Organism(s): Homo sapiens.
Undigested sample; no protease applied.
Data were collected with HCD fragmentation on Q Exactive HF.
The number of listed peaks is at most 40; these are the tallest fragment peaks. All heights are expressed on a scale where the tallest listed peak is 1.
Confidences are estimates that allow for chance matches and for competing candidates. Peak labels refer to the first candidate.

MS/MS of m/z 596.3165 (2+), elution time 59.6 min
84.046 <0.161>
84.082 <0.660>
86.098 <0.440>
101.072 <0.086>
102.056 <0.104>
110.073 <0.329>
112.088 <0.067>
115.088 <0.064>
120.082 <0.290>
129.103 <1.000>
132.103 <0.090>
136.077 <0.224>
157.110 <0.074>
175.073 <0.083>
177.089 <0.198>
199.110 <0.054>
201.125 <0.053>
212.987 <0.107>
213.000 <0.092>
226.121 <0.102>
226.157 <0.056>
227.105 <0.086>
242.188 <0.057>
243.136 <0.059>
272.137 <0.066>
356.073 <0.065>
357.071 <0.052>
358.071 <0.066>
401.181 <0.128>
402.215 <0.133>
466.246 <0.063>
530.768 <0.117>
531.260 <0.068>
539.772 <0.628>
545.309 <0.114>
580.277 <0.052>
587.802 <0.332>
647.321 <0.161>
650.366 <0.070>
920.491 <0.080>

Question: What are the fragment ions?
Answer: 132.103: y1 +L, 545.309: y4 +RQE, 920.491: y7 +FLD, 272.137: b2 +RD, 647.321: b5 +FLD, 402.215: b6 2+ +R, 466.246: b7 2+ +Q, 530.768: b8 2+ +E, 243.136: y2-H2O, 587.802: precursor-NH3 2+, 84.046: immonium E-H2O, 86.098: immonium L/I, 101.072: immonium Q, 102.056: immonium E, 112.088: immonium R-NH3, 120.082: immonium F, 531.260: b8 2+ isotope

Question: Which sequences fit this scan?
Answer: RDFLDRQEL
Assignment confidence: confident